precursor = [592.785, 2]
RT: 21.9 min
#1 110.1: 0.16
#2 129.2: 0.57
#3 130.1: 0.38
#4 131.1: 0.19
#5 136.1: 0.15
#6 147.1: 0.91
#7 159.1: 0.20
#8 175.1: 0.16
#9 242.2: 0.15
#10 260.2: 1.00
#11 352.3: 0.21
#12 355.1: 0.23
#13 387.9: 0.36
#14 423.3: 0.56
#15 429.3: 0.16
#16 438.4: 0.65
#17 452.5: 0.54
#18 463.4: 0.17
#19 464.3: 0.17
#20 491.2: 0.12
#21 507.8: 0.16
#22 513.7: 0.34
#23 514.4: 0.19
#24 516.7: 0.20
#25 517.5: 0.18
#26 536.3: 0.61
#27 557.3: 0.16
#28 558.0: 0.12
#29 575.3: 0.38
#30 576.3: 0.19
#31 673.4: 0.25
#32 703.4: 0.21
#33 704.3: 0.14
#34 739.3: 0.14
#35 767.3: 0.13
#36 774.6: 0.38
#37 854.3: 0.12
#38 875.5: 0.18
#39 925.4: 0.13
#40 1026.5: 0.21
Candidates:
1. ASC(triox)TTHLYIK	0.90
Elemental formula: C50H81N13O18S
Monoisotopic mass: 1183.5543 Da
Bond coverage: 9 of 9
Protein: Titin (TTN, Q8WZ42)
Protein positions: 8783-8792
Species: Homo sapiens
Precursor neutral mass: 1183.555 Da
Order taken from the database: none
Fragment ions:
#1 110.1: 0.16 <imm. H>
#2 129.2: 0.57 <y1-H2O>
#3 130.1: 0.38 <?>
#4 131.1: 0.19 <?>
#5 136.1: 0.15 <imm. Y>
#6 147.1: 0.91 <y1>
#7 159.1: 0.20 <b2>
#8 175.1: 0.16 <?>
#9 242.2: 0.15 <y2-H2O>
#10 260.2: 1.00 <y2>
#11 352.3: 0.21 <?>
#12 355.1: 0.23 <?>
#13 387.9: 0.36 <y6(2+)>
#14 423.3: 0.56 <y3>
#15 429.3: 0.16 <y7-H2O(2+)>
#16 438.4: 0.65 <y7(2+)>
#17 452.5: 0.54 <?>
#18 463.4: 0.17 <b8(2+)>
#19 464.3: 0.17 <?>
#20 491.2: 0.12 <?>
#21 507.8: 0.16 <?>
#22 513.7: 0.34 <y8(2+)>
#23 514.4: 0.19 <?>
#24 516.7: 0.20 <?>
#25 517.5: 0.18 <?>
#26 536.3: 0.61 <y4>
#27 557.3: 0.16 <y9(2+)>
#28 558.0: 0.12 <?>
#29 575.3: 0.38 <?>
#30 576.3: 0.19 <?>
#31 673.4: 0.25 <y5>
#32 703.4: 0.21 <?>
#33 704.3: 0.14 <?>
#34 739.3: 0.14 <?>
#35 767.3: 0.13 <?>
#36 774.6: 0.38 <y6>
#37 854.3: 0.12 <?>
#38 875.5: 0.18 <y7>
#39 925.4: 0.13 <b8>
#40 1026.5: 0.21 <y8>

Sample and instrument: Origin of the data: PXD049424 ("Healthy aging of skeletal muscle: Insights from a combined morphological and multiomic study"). The sample comes from Homo sapiens. Conditions of this sample: material: skeletal muscle biopsy; clinical group: healthy (no neuromuscular disorder); extract: whole tissue protein lysate, tryptic digest. Digestion was done with trypsin. Fragmentation was carried out by HCD, with Orbitrap Fusion Lumos as the instrument. Fragment tolerance: 0.5 m/z.